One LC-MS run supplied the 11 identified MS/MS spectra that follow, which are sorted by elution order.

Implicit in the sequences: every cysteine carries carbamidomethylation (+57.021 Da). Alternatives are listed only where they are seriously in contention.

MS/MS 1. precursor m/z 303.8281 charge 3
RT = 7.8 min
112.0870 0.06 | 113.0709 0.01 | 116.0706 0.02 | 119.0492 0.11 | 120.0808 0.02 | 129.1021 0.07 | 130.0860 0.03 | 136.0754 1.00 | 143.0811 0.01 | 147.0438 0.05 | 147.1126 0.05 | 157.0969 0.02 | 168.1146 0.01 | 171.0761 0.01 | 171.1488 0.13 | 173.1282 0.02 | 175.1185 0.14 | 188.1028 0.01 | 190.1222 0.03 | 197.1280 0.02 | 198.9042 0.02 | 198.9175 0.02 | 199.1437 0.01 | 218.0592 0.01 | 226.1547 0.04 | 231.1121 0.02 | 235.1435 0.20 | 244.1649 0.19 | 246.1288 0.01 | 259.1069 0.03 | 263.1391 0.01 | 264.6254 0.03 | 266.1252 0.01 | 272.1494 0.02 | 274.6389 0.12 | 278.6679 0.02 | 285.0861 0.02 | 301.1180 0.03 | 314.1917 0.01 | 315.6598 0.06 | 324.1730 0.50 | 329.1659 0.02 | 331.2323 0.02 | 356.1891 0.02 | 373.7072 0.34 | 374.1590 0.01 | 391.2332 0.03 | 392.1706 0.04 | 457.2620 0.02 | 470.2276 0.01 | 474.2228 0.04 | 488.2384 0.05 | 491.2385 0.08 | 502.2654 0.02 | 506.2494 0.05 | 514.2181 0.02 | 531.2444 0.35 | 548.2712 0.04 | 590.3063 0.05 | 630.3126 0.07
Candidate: YVVGCRR - confident, 99%
Modified residues: only the fixed ones; Species: Homo sapiens; Neutral mass: 908.462 Da
Peak assignments: y1 +R at 175.12; y3^2 +CR at 246.13; y4 +G at 548.27; y4^2 at 274.64; y5^2 +V at 324.17; y6^2 +V at 373.71; b2 +YV at 263.14; y2-NH3 at 314.19; y3-NH3 at 474.22; y4-NH3 at 531.24; y4-NH3^2 at 266.13; y5-NH3 at 630.31; y5-NH3^2 at 315.66; a2 at 235.14; internal VG-CO at 129.10; internal VG at 157.10; internal VV-CO at 171.15; internal VV at 199.14; internal GC at 218.06; internal GCR at 374.16; immonium R-NH3 at 112.09; immonium Y at 136.08

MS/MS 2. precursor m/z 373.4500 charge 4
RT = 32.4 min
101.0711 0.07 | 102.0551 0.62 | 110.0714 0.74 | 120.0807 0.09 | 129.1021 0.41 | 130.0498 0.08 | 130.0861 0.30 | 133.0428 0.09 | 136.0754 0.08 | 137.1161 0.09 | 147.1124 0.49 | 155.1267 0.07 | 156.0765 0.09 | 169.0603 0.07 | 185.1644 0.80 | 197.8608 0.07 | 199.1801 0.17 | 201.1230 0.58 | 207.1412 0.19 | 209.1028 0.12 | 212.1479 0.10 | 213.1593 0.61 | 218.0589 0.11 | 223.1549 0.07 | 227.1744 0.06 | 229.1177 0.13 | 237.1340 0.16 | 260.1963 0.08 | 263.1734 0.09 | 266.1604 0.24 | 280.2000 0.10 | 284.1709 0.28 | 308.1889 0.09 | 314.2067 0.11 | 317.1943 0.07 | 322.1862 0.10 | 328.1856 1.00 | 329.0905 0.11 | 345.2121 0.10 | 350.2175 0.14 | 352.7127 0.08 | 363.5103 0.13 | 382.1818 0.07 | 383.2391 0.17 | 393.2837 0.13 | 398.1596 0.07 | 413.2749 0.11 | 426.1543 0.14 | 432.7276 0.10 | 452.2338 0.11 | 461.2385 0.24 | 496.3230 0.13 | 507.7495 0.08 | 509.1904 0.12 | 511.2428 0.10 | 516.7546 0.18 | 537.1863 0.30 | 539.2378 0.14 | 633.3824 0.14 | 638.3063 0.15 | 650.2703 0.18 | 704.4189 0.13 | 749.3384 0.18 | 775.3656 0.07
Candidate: VIDIEGCAHIVHK - confident, 99%
Modified residues: only the fixed ones; Species: Homo sapiens; Neutral mass: 1489.771 Da
Peak assignments: y1 +K at 147.11; y2 +H at 284.17; y3 +V at 383.24; y4 +I at 496.32; y5 +H at 633.38; y5^2 at 317.19; y6 +A at 704.42; y6^2 at 352.71; y7^2 +C at 432.73; y8^2 +G at 461.24; b2 +VI at 213.16; b3 +D at 328.19; y1-H2O at 129.10; y1-NH3 at 130.09; y2-H2O at 266.16; y9-H2O^2 at 516.75; a2 at 185.16; internal ID-CO at 201.12; internal AH at 209.10; internal GC at 218.06; internal ID at 229.12; internal VH at 237.13; internal AHI at 322.19; internal HIV at 350.22; internal GCAH at 426.15; immonium E at 102.06; immonium H at 110.07; immonium C(cam) at 133.04

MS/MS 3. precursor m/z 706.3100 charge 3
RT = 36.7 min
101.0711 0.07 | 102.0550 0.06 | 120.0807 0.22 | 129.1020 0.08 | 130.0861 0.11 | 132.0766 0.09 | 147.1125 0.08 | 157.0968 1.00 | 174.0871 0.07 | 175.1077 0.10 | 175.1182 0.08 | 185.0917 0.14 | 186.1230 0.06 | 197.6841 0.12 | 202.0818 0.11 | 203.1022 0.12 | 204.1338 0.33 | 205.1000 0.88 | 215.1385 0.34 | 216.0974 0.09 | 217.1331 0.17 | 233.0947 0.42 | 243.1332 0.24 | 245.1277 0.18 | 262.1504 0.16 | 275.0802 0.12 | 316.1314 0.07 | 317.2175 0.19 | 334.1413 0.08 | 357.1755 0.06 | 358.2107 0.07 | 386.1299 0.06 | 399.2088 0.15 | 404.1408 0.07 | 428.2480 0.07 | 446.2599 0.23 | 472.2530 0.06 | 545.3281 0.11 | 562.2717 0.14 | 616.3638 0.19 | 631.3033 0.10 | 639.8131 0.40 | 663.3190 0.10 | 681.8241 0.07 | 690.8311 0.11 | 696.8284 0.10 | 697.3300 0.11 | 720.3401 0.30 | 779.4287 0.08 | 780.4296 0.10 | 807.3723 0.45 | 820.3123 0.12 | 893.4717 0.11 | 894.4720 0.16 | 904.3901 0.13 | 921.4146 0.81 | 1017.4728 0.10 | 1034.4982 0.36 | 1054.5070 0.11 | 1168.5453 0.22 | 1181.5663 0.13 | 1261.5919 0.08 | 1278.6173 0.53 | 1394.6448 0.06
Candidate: TMTTN[Deamidated]SSDPFLNSGTYHSR - probable, 85%; alternatively TMTTNSSDPFLNSGTYHSR as its M+1 isotope - unlikely, 10%
Either deamidation, or the instrument picked a heavier isotope.
Modified residues: deamidation on N5; Species: Homo sapiens; Neutral mass: 2115.908 Da
Peak assignments, taking the likeliest candidate: y1 +R at 175.12; y2 +S at 262.15; y3 +H at 399.21; y4 +Y at 562.27; y5 +T at 663.32; y6 +G at 720.34; y7 +S at 807.37; y8 +N at 921.41; y9 +L at 1034.50; y10 +F at 1181.57; y11 +P at 1278.62; y11^2 at 639.81; y12^2 +D at 697.33; b2 +TM at 233.09; b3 +T at 334.14; y8-NH3 at 904.39; y9-NH3 at 1017.47; y11-NH3 at 1261.59; y11-NH3^2 at 631.30; b3-H2O at 316.13; a2 at 205.10; internal NS-CO at 174.09; internal TT-CO at 175.11; internal TT-H2O at 185.09; internal NS at 202.08; internal TT at 203.10; internal PF-CO at 217.13; internal PF at 245.13; internal PFL at 358.21; internal PFLN at 472.25; immonium F at 120.08

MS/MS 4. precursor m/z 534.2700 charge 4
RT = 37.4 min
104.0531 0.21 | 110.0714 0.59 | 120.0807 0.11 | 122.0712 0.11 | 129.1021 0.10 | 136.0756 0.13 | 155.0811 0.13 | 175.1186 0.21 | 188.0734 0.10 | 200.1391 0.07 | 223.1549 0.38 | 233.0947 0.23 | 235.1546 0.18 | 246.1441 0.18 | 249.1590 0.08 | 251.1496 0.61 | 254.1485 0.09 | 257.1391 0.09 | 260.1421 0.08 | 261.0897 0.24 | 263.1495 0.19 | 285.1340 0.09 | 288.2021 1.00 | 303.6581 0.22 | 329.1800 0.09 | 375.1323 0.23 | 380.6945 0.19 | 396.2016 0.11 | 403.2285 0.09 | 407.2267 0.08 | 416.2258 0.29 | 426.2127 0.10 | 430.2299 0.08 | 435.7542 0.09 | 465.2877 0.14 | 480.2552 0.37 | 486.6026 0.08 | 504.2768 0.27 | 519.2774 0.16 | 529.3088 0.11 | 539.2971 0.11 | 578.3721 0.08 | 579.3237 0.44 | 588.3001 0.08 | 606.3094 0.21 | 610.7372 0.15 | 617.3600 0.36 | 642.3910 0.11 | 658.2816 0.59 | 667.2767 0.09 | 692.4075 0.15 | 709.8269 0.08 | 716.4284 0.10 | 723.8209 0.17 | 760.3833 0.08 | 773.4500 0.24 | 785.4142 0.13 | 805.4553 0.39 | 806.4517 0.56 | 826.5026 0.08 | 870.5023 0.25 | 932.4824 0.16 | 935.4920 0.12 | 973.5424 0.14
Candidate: HLYEDPRQ[Deamidated]HSPGVLTDLR - confident, 98%
Modified residues: deamidation on Q8; Species: Homo sapiens; Neutral mass: 2133.051 Da
Peak assignments: y1 +R at 175.12; y2 +L at 288.20; y3 +D at 403.23; y4 +T at 504.28; y5 +L at 617.36; y6 +V at 716.43; y7 +G at 773.45; y8 +P at 870.50; y8^2 at 435.75; b2 +HL at 251.15; b5 +YED at 658.28; b12^2 at 709.83; b3-H2O at 396.20; a2 at 223.15; internal PG at 155.08; internal PGV at 254.15; immonium H at 110.07; immonium Y at 136.08

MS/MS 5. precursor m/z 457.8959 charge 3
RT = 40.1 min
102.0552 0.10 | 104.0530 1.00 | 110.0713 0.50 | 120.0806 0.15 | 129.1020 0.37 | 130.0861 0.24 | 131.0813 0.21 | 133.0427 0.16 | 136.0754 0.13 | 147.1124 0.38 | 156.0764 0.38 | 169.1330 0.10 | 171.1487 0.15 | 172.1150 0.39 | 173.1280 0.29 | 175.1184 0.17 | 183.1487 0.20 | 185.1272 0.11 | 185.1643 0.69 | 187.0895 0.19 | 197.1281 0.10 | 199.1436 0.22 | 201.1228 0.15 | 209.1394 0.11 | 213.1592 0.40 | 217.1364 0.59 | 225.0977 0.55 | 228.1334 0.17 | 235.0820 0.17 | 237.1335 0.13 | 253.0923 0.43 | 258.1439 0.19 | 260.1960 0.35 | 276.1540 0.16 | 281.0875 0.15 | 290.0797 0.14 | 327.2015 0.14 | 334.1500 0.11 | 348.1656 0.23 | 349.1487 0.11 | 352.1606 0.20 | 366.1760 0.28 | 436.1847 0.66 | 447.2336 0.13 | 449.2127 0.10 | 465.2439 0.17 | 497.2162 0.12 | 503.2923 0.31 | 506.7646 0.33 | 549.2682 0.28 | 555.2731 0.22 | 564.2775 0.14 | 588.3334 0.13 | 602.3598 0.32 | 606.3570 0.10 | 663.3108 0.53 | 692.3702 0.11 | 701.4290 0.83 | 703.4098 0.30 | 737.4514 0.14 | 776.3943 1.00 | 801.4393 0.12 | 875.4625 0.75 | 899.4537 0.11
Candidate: MLN[Deamidated]HVLNICEK - confident, 99%
Modified residues: deamidation on N3; Species: Homo sapiens; Neutral mass: 1370.666 Da
Peak assignments: y1 +K at 147.11; y2 +E at 276.15; y3 +C at 436.18; y4 +I at 549.27; y5 +N at 663.31; y6 +L at 776.39; y7 +V at 875.46; y8^2 +H at 506.76; y9^2 +N[Deamidated] at 564.28; b4 at 497.22; y1-H2O at 129.10; y1-NH3 at 130.09; y2-H2O at 258.14; y9-H2O^2 at 555.27; a2 at 217.14; internal VLN at 327.20; internal N[Deamidated]HV at 352.16; internal LN[Deamidated]H at 366.18; internal LN[Deamidated]HV at 465.24; immonium E at 102.06; immonium M at 104.05; immonium H at 110.07; immonium C(cam) at 133.04

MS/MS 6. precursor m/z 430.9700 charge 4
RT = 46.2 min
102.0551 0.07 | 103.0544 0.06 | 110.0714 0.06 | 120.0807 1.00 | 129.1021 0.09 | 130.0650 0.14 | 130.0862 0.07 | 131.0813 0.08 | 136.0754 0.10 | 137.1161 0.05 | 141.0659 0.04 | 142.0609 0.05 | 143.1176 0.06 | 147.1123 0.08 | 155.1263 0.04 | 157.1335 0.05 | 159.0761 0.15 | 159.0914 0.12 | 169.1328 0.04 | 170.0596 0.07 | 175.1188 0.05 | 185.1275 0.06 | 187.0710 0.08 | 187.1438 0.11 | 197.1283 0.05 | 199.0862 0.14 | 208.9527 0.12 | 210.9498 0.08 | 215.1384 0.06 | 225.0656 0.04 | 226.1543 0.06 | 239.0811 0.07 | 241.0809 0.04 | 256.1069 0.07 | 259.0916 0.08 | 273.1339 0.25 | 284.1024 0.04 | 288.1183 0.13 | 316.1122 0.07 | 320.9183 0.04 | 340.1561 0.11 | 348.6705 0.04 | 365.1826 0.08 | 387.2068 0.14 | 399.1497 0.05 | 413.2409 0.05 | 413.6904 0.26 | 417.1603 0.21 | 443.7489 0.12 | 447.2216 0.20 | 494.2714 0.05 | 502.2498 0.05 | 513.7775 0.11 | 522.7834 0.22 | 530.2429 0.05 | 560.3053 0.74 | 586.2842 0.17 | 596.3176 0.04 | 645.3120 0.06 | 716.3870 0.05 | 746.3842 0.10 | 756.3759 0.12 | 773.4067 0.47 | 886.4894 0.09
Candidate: TGEEIFGTIGMRPNAK - confident, 99%
Modified residues: none; Species: Homo sapiens; Neutral mass: 1719.851 Da
Peak assignments: y1 +K at 147.11; y6 at 716.39; y7 +G at 773.41; y7^2 at 387.21; y8 +I at 886.49; y8^2 at 443.75; y9^2 +T at 494.27; y10^2 +G at 522.78; y11^2 +F at 596.32; b2 +TG at 159.08; b3 +E at 288.12; b4 +E at 417.16; b5 +I at 530.24; y1-H2O at 129.10; y1-NH3 at 130.09; y7-NH3 at 756.38; y10-H2O^2 at 513.78; b2-H2O at 141.07; b4-H2O at 399.15; a2 at 131.08; a5 at 502.25; internal GE at 187.07; internal TI-CO at 187.14; internal TI-H2O at 197.13; internal TI at 215.14; internal EE-H2O at 241.08; internal EE at 259.09; internal GEE at 316.11; internal EIFG at 447.22; immonium E at 102.06; immonium F at 120.08

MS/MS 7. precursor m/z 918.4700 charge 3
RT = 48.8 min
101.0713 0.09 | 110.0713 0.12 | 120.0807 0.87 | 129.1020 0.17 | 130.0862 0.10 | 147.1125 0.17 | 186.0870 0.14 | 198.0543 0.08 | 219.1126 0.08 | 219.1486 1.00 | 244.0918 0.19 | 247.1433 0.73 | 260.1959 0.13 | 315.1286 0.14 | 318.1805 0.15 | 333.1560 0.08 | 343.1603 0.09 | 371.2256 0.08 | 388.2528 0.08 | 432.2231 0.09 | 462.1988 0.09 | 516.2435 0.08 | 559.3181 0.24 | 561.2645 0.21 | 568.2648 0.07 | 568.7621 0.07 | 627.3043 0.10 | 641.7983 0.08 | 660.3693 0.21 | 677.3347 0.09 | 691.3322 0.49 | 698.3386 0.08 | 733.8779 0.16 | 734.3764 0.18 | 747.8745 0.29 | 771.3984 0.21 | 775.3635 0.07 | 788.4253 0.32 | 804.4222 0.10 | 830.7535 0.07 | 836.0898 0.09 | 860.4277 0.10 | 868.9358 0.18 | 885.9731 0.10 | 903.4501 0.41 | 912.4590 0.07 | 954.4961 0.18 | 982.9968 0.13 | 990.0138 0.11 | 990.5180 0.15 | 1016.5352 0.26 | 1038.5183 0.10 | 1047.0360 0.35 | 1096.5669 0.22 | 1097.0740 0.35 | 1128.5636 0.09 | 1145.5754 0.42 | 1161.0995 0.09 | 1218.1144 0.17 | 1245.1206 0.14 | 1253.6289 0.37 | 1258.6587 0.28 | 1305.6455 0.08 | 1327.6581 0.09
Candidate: VFANEVNAHRDQIIELDQTGNQLK as its M+1 isotope - probable, 90%
Modified residues: none; Species: Homo sapiens; Neutral mass: 2752.388 Da (M+1 peak)
Peak assignments: y1 +K at 147.11; y2 +L at 260.20; y3 +Q at 388.25; y5 +GN at 559.32; y6 +T at 660.37; y7 +Q at 788.43; y8 +D at 903.45; y9 +L at 1016.54; y10 +E at 1145.58; y11 +I at 1258.66; y15^2 at 885.97; y16^2 +H at 954.50; y17^2 +A at 990.01; y19^2 +VN at 1096.57; y20^2 +E at 1161.10; y21^2 +N at 1218.11; y22^2 +A at 1253.63; y22^3 at 836.09; b2 +VF at 247.14; b3 +A at 318.18; b4 +N at 432.22; b5 +E at 561.26; b11^2 at 627.30; b12^2 +Q at 691.33; b13^2 +I at 747.87; b14^2 +I at 804.42; b15^2 +E at 868.94; b17^2 +LD at 983.00; y1-H2O at 129.10; y1-NH3 at 130.09; y3-NH3 at 371.23; y7-NH3 at 771.40; y22-NH3^2 at 1245.12; b15-NH3^2 at 860.43; b18-NH3^2 at 1038.52; a2 at 219.15; parent-NH3^3 at 912.46; internal AN at 186.09; internal FA at 219.11; internal NE at 244.09; internal ANE at 315.13; internal FAN at 333.16; internal NEV at 343.16; internal FANE at 462.20; immonium Q at 101.07; immonium H at 110.07; immonium F at 120.08; y17^2+i at 990.52; y19^2+i at 1097.07

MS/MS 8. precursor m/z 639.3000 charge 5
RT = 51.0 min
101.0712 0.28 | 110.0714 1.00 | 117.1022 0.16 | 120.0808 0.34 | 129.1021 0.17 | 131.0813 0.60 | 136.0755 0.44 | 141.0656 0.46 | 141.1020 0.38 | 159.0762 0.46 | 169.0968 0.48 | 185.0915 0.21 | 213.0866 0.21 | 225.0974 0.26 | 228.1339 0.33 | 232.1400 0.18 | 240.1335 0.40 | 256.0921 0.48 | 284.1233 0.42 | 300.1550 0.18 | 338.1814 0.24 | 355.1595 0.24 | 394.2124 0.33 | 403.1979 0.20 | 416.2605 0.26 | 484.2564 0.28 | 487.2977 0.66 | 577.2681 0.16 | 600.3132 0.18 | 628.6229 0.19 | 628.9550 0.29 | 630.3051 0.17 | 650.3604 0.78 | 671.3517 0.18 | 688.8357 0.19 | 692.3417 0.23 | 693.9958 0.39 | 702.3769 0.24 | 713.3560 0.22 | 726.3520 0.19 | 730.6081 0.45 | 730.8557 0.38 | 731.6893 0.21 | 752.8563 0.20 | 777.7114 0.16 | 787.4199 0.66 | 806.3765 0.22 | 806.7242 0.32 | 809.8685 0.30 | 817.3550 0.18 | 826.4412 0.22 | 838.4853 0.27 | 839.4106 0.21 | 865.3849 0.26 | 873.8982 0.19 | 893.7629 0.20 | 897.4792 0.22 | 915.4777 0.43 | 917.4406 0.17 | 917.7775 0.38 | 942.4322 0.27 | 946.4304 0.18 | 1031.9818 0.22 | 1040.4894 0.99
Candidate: ASDPAAYVSHLPVHQDGSCNGLQHYAALGR as its M+1 isotope - probable, 90%
Modified residues: only the fixed ones; Species: Homo sapiens; Neutral mass: 3191.464 Da (M+1 peak)
Peak assignments: y2 +GR at 232.14; y4 +AL at 416.26; y5 +A at 487.30; y6 +Y at 650.36; y7 +H at 787.42; y7^2 at 394.21; y8 +Q at 915.48; y11^2 +NGL at 600.31; y15^2 at 809.87; y16^2 +Q at 873.90; y17^2 +H at 942.43; y17^3 at 628.62; y19^2 +PV at 1040.49; y19^3 at 694.00; y20^3 +L at 731.69; y23^3 +VSH at 839.41; y24^3 +Y at 893.76; y25^3 +A at 917.44; b2 +AS at 159.08; y16-NH3^2 at 865.38; y19-NH3^2 at 1031.98; b2-H2O at 141.07; b3-H2O at 256.09; a2 at 131.08; internal PA-CO at 141.10; internal PA at 169.10; internal DP-CO at 185.09; internal DP at 213.09; internal SH at 225.10; internal PAA at 240.13; internal DPA at 284.12; internal SHL at 338.18; internal DPAA at 355.16; internal PAAY at 403.20; internal PVHQD at 577.27; immonium Q at 101.07; immonium H at 110.07; immonium Y at 136.08; y17^3+i at 628.96; y25^3+i at 917.78

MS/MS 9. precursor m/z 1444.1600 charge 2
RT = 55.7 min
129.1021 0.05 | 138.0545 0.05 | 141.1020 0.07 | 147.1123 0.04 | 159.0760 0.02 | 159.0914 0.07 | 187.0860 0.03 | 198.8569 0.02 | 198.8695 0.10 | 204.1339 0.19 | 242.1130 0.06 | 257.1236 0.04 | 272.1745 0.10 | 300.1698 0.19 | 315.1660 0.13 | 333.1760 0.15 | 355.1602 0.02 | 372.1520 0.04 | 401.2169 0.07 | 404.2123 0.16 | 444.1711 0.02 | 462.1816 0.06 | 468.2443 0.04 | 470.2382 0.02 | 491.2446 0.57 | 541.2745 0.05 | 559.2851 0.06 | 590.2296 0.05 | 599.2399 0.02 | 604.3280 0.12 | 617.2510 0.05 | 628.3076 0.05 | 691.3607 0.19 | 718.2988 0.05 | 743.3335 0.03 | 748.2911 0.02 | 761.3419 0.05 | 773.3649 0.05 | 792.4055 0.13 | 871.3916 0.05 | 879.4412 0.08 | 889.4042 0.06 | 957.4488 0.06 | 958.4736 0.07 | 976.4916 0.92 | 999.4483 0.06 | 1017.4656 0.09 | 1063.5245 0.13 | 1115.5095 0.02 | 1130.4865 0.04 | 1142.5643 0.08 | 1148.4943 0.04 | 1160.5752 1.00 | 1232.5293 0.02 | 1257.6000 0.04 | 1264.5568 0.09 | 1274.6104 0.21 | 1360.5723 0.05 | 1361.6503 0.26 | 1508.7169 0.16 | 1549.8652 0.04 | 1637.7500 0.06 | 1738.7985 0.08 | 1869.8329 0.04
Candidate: LWTSASDQQMTEFSNPSPSTSISAEGK as its M+1 isotope - probable, 90%
Modified residues: none; Species: Homo sapiens; Neutral mass: 2886.305 Da (M+1 peak)
Peak assignments: y1 +K at 147.11; y2 +G at 204.13; y3 +E at 333.18; y4 +A at 404.21; y5 +S at 491.24; y6 +I at 604.33; y7 +S at 691.36; y8 +T at 792.41; y9 +S at 879.44; y10 +P at 976.49; y11 +S at 1063.52; y12 +P at 1160.58; y13 +N at 1274.61; y14 +S at 1361.65; y15 +F at 1508.72; y16 +E at 1637.75; y17 +T at 1738.80; y18 +M at 1869.83; y19^2 +Q at 999.45; b2 +LW at 300.17; b3 +T at 401.22; b5 +SA at 559.29; b7 +SD at 761.34; b8 +Q at 889.40; b9 +Q at 1017.47; b10 +M at 1148.49; y1-H2O at 129.10; y3-H2O at 315.17; y10-H2O at 958.47; y12-H2O at 1142.56; y13-NH3 at 1257.60; b4-H2O at 470.24; b5-H2O at 541.27; b6-H2O at 628.31; b7-H2O at 743.33; b8-H2O at 871.39; b10-H2O at 1130.49; b11-NH3 at 1232.53; b12-H2O at 1360.57; a2 at 272.17; internal SA at 159.08; internal QQ at 257.12; internal DQQ at 372.15; immonium W at 159.09

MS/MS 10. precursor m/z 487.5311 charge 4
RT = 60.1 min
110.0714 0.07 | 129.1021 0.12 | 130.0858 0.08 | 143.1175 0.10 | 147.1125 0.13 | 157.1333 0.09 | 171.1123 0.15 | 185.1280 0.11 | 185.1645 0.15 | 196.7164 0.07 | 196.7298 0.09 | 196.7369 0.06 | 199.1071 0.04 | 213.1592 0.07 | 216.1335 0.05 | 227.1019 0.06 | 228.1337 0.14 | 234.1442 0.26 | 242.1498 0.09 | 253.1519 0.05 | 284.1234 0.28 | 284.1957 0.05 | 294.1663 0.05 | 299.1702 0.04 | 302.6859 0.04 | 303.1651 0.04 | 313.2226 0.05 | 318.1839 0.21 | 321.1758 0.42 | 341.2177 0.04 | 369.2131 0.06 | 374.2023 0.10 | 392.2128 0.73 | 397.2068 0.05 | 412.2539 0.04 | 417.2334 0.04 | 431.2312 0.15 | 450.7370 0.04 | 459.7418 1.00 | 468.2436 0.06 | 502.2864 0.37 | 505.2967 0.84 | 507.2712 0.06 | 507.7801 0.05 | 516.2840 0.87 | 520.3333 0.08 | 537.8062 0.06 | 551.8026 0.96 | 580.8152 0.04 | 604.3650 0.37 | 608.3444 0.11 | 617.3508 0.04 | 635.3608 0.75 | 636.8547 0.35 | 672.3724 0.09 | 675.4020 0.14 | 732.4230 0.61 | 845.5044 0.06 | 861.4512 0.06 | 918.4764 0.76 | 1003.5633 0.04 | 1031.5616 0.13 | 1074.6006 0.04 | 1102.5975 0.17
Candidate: HRILDPEGLALGAVIASSK - confident, 99%
Modified residues: none; Species: Homo sapiens; Neutral mass: 1946.095 Da
Peak assignments: y1 +K at 147.11; y2 +S at 234.14; y3 +S at 321.18; y4 +A at 392.21; y5 +I at 505.30; y5^2 at 253.15; y6 +V at 604.37; y6^2 at 302.69; y7 +A at 675.40; y9 +LG at 845.50; b2 +HR at 294.17; b4 +IL at 520.33; b5 +D at 635.36; b5^2 at 318.18; b7 +PE at 861.45; b7^2 at 431.23; b8 +G at 918.48; b8^2 at 459.74; b9 +L at 1031.56; b9^2 at 516.28; b10 +A at 1102.60; b10^2 at 551.80; b11^2 +L at 608.34; b12^2 +G at 636.85; b13^2 +A at 672.37; y1-H2O at 129.10; y1-NH3 at 130.09; y2-H2O at 216.13; y3-H2O at 303.17; y4-H2O at 374.20; b5-H2O at 617.35; b8-H2O^2 at 450.74; a9 at 1003.56; a10 at 1074.60; internal GL-CO at 143.12; internal LA-CO at 157.13; internal GL at 171.11; internal LA at 185.13; internal VI-CO at 185.16; internal PE-CO at 199.11; internal VI at 213.16; internal PE at 227.10; internal GAV at 228.13; internal GLA at 242.15; internal PEG at 284.12; internal AVI at 284.20; internal LGAV at 341.22; internal PEGL at 397.21; internal PEGLA at 468.24; immonium H at 110.07

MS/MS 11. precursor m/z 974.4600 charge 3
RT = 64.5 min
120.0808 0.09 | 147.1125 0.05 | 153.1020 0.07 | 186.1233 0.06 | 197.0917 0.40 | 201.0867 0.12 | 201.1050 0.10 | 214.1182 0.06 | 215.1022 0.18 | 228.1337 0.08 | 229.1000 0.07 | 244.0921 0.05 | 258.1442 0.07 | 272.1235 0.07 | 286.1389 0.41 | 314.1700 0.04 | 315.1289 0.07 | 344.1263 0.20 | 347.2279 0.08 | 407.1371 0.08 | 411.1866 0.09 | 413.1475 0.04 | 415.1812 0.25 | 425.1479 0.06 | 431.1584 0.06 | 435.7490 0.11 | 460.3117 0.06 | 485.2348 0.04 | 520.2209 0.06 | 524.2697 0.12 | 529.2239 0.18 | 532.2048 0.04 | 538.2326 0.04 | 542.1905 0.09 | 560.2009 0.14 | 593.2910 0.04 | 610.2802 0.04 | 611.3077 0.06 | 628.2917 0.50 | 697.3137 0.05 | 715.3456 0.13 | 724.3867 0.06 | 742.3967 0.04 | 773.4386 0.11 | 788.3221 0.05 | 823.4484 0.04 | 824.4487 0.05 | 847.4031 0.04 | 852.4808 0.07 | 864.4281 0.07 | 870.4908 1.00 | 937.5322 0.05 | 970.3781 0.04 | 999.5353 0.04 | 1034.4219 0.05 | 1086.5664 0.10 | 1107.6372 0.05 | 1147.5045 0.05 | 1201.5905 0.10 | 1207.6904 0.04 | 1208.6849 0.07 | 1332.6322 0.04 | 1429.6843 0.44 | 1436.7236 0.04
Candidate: [Carbamyl]-TAAENVCYTLINVPMDSEPPSEISLK - probable, 90%
Modified residues: carbamylation on the N-terminus; Species: Homo sapiens; Neutral mass: 2920.358 Da
Peak assignments: y1 +K at 147.11; y3 +SL at 347.23; y4 +I at 460.31; y7 +PSE at 773.44; y8 +P at 870.49; y8^2 at 435.75; y9 +E at 999.54; y10 +S at 1086.57; y11 +D at 1201.59; y12 +M at 1332.63; y13 +P at 1429.68; y13^2 at 715.35; y8-H2O at 852.48; internal AAE at 272.12; internal AEN at 315.13; internal PMD at 344.13; internal CYT-H2O at 407.14; internal SEPP at 411.19; internal CYT at 425.15; internal PMDS at 431.16; internal PPSEI at 524.27; internal CYTL at 538.23; internal PMDSE at 560.20

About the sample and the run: Organism(s): Homo sapiens. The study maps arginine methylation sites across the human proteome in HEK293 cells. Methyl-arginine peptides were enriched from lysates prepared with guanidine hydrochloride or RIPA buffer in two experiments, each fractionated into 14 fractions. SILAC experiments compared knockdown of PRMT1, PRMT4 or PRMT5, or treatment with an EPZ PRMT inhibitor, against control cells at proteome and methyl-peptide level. Conditions of this sample: strain: HEK293; material: cells; extract: total proteome; method: SILAC labelling; fraction: 02. Proteins were subjected to digestion with trypsin. Fragmented using HCD.